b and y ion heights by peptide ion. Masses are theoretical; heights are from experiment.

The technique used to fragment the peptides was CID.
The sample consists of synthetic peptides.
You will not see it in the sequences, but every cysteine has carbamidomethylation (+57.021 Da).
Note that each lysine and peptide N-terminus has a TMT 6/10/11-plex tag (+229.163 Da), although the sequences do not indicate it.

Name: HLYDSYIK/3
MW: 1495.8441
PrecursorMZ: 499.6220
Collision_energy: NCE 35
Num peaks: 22
240.660 1 b2²⁺
245.184 7 y2²⁺
322.192 9 b3²⁺
326.715 6 y3²⁺
367.229 4 b1
370.231 4 y4²⁺
376.276 100 y1
379.705 39 b4²⁺
423.221 38 b5²⁺
427.745 3 y5²⁺
480.313 13 b2
489.360 86 y2
504.753 18 b6²⁺
561.295 34 b7²⁺
565.818 1 y7²⁺
643.377 6 b3
652.423 10 y3
739.455 7 y4
758.403 6 b4
845.435 10 b5
854.482 4 y5
1008.499 12 b6

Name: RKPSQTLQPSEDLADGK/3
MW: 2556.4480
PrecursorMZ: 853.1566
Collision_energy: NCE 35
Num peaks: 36
372.268 2 b2²⁺
376.276 14 y1
433.297 100 y2
464.311 5 b4²⁺
528.340 4 b5²⁺
532.277 2 y8²⁺
548.324 19 y3
578.864 11 b6²⁺
580.803 12 y9²⁺
619.361 28 y4
635.406 30 b7²⁺
644.833 4 y10²⁺
699.435 63 b8²⁺
701.375 4 y11²⁺
732.445 47 y5
743.529 11 b2
747.961 4 b9²⁺
751.899 4 y12²⁺
791.477 16 b10²⁺
815.928 5 y13²⁺
840.582 16 b3
907.970 2 y15²⁺
913.512 70 b12²⁺
970.054 39 b13²⁺
976.515 2 y7
1005.573 19 b14²⁺
1055.673 2 b5
1063.086 86 b15²⁺
1063.547 88 y8
1086.599 5 y16²⁺
1091.597 12 b16²⁺
1156.720 4 b6
1160.600 53 y9
1269.804 7 b7
1288.658 4 y10
1397.863 18 b8

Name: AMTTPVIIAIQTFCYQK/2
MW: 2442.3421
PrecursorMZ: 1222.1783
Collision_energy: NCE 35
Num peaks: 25
376.276 18 y1
432.248 18 b2
504.334 9 y2
533.295 36 b3
634.343 95 b4
667.398 14 y3
827.428 23 y4
830.464 73 b6
943.548 95 b7
974.497 32 y5
1056.632 68 b8
1075.544 36 y6
1127.670 77 b9
1203.603 82 y7
1240.754 41 b10
1316.687 50 y8
1368.812 14 b11
1387.724 100 y9
1469.860 9 b12
1500.808 82 y10
1613.892 36 y11
1712.961 5 y12
1776.959 9 b14
1810.013 86 y13
1911.061 18 y14

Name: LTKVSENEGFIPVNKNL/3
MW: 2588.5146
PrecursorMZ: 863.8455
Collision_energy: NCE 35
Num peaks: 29
343.254 2 b1
401.284 3 b3²⁺
450.818 1 b4²⁺
457.287 5 y6²⁺
494.334 2 b5²⁺
513.829 1 y7²⁺
558.855 3 b6²⁺
603.403 3 y3
615.877 4 b7²⁺
680.398 11 b8²⁺
708.909 27 b9²⁺
782.443 100 b10²⁺
801.560 2 b3
816.514 5 y5
838.985 16 b11²⁺
900.628 2 b4
913.567 68 y6
937.045 1 b13²⁺
1026.651 10 y7
1073.617 2 y15²⁺
1116.703 2 b6
1124.141 5 y16²⁺
1173.719 3 y8
1230.741 9 y9
1359.783 3 y10
1416.810 1 b9
1473.826 2 y11
1563.878 4 b10
1676.962 6 b11

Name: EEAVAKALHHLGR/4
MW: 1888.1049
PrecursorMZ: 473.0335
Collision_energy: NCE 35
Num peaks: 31
175.119 5 y1
232.140 7 y2
241.645 34 y4²⁺
310.175 18 y5²⁺
345.224 30 y3
359.213 3 b1
366.717 3 y6²⁺
387.579 1 y8³⁺
402.235 3 y7²⁺
411.258 5 y9³⁺
444.280 5 y10³⁺
467.960 3 y11³⁺
482.283 42 y4
488.255 6 b2
510.974 2 y12³⁺
515.636 18 b10³⁺
543.832 38 b6²⁺
553.331 6 b11³⁺
559.292 16 b3
572.338 12 b12³⁺
579.350 84 b7²⁺
580.864 10 y8²⁺
616.383 10 y9²⁺
619.342 33 y5
635.892 100 b8²⁺
658.361 7 b4
665.917 1 y10²⁺
704.422 55 b9²⁺
729.398 1 b5
732.426 3 y6
803.464 2 y7

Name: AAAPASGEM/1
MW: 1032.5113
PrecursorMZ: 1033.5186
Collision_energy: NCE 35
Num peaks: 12
301.207 10 b1
372.244 42 b2
423.154 2 y4
443.282 100 b3
540.334 6 b4
591.244 53 y6
611.371 31 b5
662.281 14 y7
698.403 30 b6
733.319 3 y8
755.425 18 b7
884.468 100 b8

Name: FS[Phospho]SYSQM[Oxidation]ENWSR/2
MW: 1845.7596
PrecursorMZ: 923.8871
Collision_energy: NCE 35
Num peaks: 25
262.151 3 y2
377.239 28 b1
448.230 13 y3
527.225 3 y8²⁺
544.237 20 b2
562.273 68 y4
608.756 3 y9²⁺
631.269 3 b3
652.272 3 y10²⁺
691.316 18 y5
735.771 18 y11²⁺
794.332 37 b4
838.351 41 y6
881.364 12 b5
966.410 19 y7
1009.423 9 b6
1053.442 48 y8
1156.458 9 b7
1216.505 27 y9
1285.501 34 b8
1303.537 100 y10
1399.544 12 b9
1470.536 9 y11
1585.623 7 b10
1672.655 4 b11

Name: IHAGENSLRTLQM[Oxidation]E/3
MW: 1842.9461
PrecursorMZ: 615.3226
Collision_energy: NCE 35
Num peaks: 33
240.660 4 b2²⁺
276.179 3 b3²⁺
295.096 25 y2
304.690 4 b4²⁺
343.254 3 b1
369.211 11 b5²⁺
397.197 25 y6²⁺
423.154 10 y3
426.232 15 b6²⁺
453.739 1 y7²⁺
469.748 15 b7²⁺
480.313 15 b2
497.255 3 y8²⁺
526.290 10 b8²⁺
536.238 36 y4
551.350 17 b3
554.277 4 y9²⁺
604.341 40 b9²⁺
618.798 1 y10²⁺
637.286 10 y5
647.309 3 y11²⁺
654.865 14 b10²⁺
682.827 4 y12²⁺
711.407 67 b11²⁺
737.414 10 b5
751.357 1 y13²⁺
775.436 100 b12²⁺
793.387 12 y6
848.954 25 b13²⁺
851.457 3 b6
906.471 7 y7
993.503 4 y8
1107.546 3 y9